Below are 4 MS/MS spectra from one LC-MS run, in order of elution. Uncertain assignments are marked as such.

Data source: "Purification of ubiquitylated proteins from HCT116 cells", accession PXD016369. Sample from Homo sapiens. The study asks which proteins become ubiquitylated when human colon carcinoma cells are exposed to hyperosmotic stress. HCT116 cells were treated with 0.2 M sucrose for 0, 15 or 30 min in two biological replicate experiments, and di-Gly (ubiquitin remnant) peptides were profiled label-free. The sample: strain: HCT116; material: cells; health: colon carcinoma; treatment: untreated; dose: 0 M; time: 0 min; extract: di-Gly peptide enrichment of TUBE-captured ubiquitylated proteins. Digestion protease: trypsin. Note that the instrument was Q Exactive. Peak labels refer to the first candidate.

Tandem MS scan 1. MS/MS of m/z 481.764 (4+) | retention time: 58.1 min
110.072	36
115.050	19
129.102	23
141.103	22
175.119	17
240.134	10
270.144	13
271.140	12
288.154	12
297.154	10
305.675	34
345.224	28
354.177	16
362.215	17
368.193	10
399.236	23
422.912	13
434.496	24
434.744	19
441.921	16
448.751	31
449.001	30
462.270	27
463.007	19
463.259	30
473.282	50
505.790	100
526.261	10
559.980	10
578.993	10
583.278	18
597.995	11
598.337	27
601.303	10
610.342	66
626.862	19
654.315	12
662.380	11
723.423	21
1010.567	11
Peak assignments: 175.119: y1 +R, 345.224: y3 +GI, 473.282: y4 +Q, 610.342: y5 +H, 305.675: y5^2, 723.423: y6 +I, 362.215: y6^2, 462.270: y8^2 +SL, 1010.567: y9 +S, 505.790: y9^2, 626.862: y10^2 +K(gg), 662.380: y11^2 +A, 441.921: y11^3, 601.303: b5, 354.177: b2-H2O, 583.278: b5-H2O, 654.315: b6-H2O, 270.144: int SSL-H2O, 288.154: int SSL, 110.072: imm(H)
Peptide: EK(gg)ASAAK(gg)SSLIHQGIR
Estimated confidence: 70%
Precursor neutral mass: 1923.027 Da

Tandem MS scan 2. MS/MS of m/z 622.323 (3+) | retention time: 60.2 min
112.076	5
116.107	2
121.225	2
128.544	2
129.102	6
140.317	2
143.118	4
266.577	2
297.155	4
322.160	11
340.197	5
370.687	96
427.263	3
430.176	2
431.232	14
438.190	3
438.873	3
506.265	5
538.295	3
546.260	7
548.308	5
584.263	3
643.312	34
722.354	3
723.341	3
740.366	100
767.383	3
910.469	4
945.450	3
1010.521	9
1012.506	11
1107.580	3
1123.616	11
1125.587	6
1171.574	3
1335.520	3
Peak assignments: 643.312: y7, 322.160: y7^2, 740.366: y8 +P, 370.687: y8^2, 910.469: y10 +GL, 1012.506: b11, 1125.587: b12 +L, 722.354: y8-H2O, 723.341: y8-NH3, 1107.580: b12-H2O, 297.155: int PAAG, 427.263: int LKAN
Peptide: QALKANNTGGGLPAAGPGDR
Estimated confidence: 60%
Precursor neutral mass: 1863.947 Da

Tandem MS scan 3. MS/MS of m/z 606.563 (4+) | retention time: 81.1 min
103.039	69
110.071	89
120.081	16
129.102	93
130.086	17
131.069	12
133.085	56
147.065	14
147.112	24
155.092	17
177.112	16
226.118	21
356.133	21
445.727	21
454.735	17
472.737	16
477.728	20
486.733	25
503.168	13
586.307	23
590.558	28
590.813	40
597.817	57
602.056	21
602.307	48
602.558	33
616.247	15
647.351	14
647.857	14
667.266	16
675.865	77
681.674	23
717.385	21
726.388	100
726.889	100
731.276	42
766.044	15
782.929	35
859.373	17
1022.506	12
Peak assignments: 147.112: y1 +K, 597.817: y11^2, 647.351: y12^2 +V, 675.865: y13^2 +G, 726.388: y14^2 +T, 782.929: y15^2 +L, 356.133: b2 +HW(diox), 503.168: b3 +M(ox), 616.247: b4 +L, 731.276: b5 +D, 859.373: b6 +K, 486.733: b7^2 +L, 681.674: b18^3, 129.102: y1-H2O, 130.086: y1-NH3, 717.385: y14-H2O^2, 477.728: b7-H2O^2, 590.558: prec-CH4SO^4, 602.056: prec-H2O^4, 602.307: prec-NH3^4, 110.071: imm(H), 120.081: imm(F), 590.813: prec-CH4SO^4 isotope, 602.558: prec-NH3^4 isotope, 647.857: y12^2 isotope, 726.889: y14^2 isotope
Peptide: HW(diox)M(ox)LDKLTGVFAPRPSTGPHK
Estimated confidence: 85%
Modifications: dioxidation on W2 and oxidation on M3 | Explained intensity: 76% | Cleavages seen: 11 of 20 | Precursor neutral mass: 2422.223 Da | Order taken from the database: H1-W2, F11-G18, P19-H20

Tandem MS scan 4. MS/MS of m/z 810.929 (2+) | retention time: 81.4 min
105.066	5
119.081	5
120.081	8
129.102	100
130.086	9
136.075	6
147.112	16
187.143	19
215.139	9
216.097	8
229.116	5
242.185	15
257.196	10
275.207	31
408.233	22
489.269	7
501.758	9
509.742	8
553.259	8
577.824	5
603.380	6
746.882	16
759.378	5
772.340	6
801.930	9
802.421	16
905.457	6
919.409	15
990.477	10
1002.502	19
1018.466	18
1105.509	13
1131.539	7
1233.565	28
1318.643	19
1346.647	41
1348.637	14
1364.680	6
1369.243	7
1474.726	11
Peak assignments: 147.112: y1 +K, 275.207: y2 +K, 603.380: y5 +SQL, 772.340: b5, 919.409: b6 +F, 1018.466: b7 +V, 509.742: b7^2, 1105.509: b8 +S, 553.259: b8^2, 1233.565: b9 +Q, 1346.647: b10 +L, 129.102: y1-H2O, 130.086: y1-NH3, 257.196: y2-H2O, 990.477: a7, 801.930: prec-H2O^2, 802.421: prec-NH3^2, 216.097: int SQ, 242.185: int LK, 120.081: imm(F), 136.075: imm(Y)
Peptide: SRFW(diox)YFVSQLKK
Estimated confidence: 85%
Modifications: dioxidation on W4 | Explained intensity: 66% | Cleavages seen: 7 of 11 | Protein: Large ribosomal subunit protein eL20 (RPL18A, Q02543) | Precursor neutral mass: 1619.843 Da | Order taken from the database: S1-Y5